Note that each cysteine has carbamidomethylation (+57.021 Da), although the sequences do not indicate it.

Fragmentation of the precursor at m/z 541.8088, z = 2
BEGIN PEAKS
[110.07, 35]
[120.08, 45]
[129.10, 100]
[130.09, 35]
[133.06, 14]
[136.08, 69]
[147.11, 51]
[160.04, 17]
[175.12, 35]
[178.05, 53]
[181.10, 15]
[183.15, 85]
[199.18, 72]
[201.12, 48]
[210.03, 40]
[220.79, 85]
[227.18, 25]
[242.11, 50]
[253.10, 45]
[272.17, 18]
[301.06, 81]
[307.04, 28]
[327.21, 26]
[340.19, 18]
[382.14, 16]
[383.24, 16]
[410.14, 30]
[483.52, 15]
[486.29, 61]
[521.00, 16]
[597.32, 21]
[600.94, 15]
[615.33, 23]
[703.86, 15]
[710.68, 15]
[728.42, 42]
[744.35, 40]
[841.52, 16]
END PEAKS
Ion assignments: 129.10 -> y1-H2O; 130.09 -> y1-NH3; 147.11 -> y1; 242.11 -> b3; 340.19 -> internal-LEP; 486.29 -> y4; 597.32 -> b6; 615.33 -> y5; 728.42 -> y6
Possible peptides:
#1 SGPLLEPIEK	very high
Formula: C49H83N11O16
Precursor mass error: +1.0 ppm
Share of listed intensity explained: 28%
Bond coverage: 5 of 9
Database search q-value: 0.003
Precursor neutral mass: 1081.603 Da
Cleavage: one end was not made by the enzyme
Order not shown by the fragments: S1-P3, P7-E9

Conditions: Cleaved with trypsin. Instrument | Orbitrap Fusion. Charge deconvolution was applied to those fragments whose charge was readable.